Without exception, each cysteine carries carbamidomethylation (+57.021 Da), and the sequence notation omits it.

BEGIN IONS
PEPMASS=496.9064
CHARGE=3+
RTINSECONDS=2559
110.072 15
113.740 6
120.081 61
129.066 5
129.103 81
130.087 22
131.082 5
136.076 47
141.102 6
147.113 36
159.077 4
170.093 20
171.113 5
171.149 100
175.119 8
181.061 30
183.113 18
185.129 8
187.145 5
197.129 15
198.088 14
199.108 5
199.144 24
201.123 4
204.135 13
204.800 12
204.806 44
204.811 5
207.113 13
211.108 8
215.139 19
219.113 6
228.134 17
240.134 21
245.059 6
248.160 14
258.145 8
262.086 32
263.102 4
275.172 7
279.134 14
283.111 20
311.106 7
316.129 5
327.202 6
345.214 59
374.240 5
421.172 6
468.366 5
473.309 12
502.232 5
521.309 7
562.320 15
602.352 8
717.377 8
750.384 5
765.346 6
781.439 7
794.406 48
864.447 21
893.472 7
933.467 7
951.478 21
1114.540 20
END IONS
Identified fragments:
F immonium	120.08
y1-H2O	129.10
y1-NH3	130.09
Y immonium	136.08
y1	147.11
b2-NH3	211.11
b2	228.13
y2	248.16
y3-H2O	327.20
y3	345.21
y4	473.31
y5	602.35
y6	717.38
y7	864.45
y8-H2O	933.47
y8	951.48
y9	1114.54
Top hit: INM(ox)YSFDEKPTK
Posterior probability: 0.99
Matched intensity: 41%
Backbone bonds with an ion: 10 of 11
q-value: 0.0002
Neutral mass: 1487.697 Da
Residues whose order the peaks leave open: I1-N2

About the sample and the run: Cleaved with trypsin. The peptides were measured on Q Exactive.